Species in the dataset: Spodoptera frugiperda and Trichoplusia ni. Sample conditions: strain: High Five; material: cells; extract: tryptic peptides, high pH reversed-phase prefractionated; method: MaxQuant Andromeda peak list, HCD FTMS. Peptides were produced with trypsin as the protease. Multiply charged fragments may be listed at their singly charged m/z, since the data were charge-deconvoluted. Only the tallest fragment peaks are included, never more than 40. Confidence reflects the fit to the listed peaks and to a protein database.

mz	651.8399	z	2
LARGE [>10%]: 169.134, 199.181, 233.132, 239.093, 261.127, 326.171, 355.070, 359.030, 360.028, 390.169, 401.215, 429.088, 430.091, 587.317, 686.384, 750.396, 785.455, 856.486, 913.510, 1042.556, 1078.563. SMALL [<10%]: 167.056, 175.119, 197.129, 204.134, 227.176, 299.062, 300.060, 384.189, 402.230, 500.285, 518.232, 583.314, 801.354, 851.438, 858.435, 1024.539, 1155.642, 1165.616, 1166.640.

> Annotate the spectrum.
175.119: y1
401.215: y3
500.285: y4
587.317: y5
686.384: y6
785.455: y7
856.486: y8
913.510: y9
1042.556: y10
1155.642: y11
261.127: b2
390.169: b3
518.232: b5
384.189: y3-NH3
1024.539: y10-H2O
197.129: b2-CH4SO
326.171: b3-CH4SO
233.132: a2

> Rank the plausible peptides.
M(ox)LEGAVVSVPER (prob. 99%)

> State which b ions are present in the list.
b2, b3 and b5.

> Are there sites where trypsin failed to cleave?
No.